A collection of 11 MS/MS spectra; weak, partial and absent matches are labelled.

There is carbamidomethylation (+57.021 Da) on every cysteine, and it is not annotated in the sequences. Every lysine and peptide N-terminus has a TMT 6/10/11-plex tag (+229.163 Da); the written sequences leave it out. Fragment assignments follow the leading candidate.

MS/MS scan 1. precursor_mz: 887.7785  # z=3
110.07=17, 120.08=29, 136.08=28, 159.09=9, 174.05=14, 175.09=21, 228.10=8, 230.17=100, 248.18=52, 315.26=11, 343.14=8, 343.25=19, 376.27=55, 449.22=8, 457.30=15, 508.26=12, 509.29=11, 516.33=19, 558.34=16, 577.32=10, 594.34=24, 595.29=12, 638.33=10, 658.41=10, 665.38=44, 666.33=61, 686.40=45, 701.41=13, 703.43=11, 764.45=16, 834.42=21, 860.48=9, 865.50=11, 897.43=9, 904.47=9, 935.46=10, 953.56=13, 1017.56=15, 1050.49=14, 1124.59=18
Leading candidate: no peptide assigned

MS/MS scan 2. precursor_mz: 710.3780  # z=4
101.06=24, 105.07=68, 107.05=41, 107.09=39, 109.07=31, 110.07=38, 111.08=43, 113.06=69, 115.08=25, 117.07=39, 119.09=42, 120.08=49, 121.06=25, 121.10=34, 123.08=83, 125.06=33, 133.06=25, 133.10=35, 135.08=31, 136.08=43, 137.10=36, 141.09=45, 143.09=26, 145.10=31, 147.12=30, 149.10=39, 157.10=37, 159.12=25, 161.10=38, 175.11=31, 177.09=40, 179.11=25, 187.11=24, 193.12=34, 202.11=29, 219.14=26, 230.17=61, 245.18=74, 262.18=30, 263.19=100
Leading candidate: no reliable match

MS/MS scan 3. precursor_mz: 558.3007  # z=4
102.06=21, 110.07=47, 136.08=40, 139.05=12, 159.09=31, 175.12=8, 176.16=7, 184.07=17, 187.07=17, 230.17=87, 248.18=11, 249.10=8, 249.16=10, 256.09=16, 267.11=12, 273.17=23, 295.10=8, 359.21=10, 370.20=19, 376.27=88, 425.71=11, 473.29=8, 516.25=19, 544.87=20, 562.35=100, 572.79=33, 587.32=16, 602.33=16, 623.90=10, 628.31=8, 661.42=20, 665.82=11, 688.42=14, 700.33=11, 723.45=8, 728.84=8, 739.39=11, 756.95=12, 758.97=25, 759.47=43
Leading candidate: no peptide assigned

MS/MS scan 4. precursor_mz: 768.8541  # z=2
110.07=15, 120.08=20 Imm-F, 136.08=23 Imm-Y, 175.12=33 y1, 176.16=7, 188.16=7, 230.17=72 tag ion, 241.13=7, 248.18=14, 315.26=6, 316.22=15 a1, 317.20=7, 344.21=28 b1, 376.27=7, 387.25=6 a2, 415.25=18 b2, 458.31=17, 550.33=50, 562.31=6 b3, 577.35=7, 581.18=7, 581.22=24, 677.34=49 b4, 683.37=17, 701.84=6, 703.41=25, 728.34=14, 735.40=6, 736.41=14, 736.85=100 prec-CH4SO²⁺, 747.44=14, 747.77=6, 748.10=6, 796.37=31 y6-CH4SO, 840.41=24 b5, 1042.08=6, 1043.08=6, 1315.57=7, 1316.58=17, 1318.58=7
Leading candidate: NAFDYFNNM[Oxidation]R
Reliability: leaning

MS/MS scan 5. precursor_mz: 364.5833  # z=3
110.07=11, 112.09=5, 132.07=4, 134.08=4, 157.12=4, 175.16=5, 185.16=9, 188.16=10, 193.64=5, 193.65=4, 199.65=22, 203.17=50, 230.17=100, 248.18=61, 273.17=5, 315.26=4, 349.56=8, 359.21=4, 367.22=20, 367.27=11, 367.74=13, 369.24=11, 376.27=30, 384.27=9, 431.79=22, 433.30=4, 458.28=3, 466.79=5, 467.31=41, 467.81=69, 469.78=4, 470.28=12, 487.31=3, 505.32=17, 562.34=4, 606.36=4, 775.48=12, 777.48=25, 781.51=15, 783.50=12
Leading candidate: no confident match

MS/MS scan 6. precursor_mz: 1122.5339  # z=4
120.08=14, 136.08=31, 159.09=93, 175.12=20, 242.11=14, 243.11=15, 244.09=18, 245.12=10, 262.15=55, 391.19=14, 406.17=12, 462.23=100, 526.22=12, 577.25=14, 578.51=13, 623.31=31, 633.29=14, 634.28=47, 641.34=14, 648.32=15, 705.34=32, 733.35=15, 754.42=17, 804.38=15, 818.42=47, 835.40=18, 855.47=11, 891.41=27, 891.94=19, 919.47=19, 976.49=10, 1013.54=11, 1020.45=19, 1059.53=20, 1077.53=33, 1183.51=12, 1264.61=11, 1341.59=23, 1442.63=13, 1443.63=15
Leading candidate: unidentified

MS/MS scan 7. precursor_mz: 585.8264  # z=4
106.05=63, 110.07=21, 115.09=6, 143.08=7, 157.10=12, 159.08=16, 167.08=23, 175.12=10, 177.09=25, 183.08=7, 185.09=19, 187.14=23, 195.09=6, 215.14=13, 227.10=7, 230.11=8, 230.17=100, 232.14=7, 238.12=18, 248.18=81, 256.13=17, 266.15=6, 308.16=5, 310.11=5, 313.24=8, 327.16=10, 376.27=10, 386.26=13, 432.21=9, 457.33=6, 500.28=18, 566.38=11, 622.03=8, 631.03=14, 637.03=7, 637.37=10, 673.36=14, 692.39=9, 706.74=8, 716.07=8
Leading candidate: no peptide assigned

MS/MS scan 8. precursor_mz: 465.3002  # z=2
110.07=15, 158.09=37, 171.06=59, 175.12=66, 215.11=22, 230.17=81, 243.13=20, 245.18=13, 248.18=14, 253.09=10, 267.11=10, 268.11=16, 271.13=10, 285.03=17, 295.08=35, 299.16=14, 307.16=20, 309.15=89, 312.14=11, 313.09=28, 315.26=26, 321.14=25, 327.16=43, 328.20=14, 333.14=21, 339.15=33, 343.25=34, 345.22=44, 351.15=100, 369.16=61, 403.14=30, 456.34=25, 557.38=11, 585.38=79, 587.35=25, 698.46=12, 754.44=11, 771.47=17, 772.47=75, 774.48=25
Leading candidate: not identified

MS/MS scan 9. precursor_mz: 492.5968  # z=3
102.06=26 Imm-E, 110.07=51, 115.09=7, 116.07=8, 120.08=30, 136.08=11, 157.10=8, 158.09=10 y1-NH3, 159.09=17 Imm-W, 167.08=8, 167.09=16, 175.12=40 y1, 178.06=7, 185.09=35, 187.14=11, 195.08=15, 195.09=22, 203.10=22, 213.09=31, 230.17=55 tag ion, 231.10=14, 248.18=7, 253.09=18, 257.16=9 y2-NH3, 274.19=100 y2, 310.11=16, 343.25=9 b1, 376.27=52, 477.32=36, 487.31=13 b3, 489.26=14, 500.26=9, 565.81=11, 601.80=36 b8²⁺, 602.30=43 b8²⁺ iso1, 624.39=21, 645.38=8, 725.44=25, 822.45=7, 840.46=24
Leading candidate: LGSWREEDVR
Reliability: leaning

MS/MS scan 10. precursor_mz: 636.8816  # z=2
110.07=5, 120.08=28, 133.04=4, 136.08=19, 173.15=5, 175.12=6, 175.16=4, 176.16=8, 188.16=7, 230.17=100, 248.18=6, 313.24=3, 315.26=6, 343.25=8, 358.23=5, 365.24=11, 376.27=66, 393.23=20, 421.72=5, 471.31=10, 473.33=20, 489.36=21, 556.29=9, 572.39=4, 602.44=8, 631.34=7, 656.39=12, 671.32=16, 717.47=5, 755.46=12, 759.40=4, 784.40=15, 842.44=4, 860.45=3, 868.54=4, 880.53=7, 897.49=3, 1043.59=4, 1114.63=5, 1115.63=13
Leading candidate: no confident match

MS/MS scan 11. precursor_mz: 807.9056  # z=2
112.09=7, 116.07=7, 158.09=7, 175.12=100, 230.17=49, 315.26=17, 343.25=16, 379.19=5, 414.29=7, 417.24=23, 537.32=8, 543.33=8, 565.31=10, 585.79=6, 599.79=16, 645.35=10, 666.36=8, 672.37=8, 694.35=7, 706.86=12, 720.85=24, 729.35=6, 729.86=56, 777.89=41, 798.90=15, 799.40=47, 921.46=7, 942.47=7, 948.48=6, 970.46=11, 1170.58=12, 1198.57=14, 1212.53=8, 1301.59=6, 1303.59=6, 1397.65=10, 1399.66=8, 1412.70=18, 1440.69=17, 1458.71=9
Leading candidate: unassigned

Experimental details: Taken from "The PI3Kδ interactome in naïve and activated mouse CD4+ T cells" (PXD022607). organism=Mus musculus. Sample details: material: CD4+ T cell blasts; extract: streptavidin affinity purification; mixed: p110δ-AviTag vs control pull-down, unstimulated vs TCR-stimulated. Protease used: trypsin. The measurements used Q Exactive Plus as the mass spectrometer and HCD for fragmentation.